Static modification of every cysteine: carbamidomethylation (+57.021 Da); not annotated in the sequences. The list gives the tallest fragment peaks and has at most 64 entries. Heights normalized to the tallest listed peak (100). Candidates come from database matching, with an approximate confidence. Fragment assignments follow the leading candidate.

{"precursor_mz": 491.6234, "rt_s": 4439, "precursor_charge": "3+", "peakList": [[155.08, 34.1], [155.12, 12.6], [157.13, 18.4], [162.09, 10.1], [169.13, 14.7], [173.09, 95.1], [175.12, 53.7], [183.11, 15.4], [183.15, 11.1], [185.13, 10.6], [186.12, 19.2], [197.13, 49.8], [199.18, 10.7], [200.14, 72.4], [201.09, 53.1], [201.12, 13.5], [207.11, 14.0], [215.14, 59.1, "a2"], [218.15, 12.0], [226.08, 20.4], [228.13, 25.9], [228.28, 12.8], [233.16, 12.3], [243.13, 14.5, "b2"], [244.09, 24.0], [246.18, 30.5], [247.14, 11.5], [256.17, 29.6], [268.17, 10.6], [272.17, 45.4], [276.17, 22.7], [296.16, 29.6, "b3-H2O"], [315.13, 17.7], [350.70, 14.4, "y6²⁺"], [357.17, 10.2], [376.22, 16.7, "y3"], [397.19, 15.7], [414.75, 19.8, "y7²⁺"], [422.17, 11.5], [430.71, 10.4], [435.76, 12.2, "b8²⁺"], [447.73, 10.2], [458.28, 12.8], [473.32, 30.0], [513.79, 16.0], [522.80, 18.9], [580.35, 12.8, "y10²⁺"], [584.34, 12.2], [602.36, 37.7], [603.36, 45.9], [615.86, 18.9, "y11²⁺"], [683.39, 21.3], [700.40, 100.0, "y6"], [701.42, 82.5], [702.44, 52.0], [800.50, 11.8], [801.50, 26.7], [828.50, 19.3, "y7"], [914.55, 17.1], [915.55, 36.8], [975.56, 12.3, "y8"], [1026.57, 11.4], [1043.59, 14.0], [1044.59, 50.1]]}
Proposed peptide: ELAALFKPVQTQK
Chance of being right: 0.99
Modified residues: none; Calculated mass: 1471.8399 Da; Mass error: +5.8 ppm; Matched intensity: 20%; Bonds covered: 7 of 12; Neutral mass: 1471.848 Da
Another precursor seems to contribute: AENIENVVEGLKR/3 at m/z 490.94, with y1 175.12, b2 201.09, b3 315.13, y5 602.36, y7 800.50, y8 914.55, y9 1043.59

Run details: Sample: Bombyx mori. The sample: material: whole animal; time: pupa, day 3 post-pupation; stage: pupa. Protein cleavage by trypsin. Peptides were fragmented with HCD and the spectra were recorded on Orbitrap Exploris 480.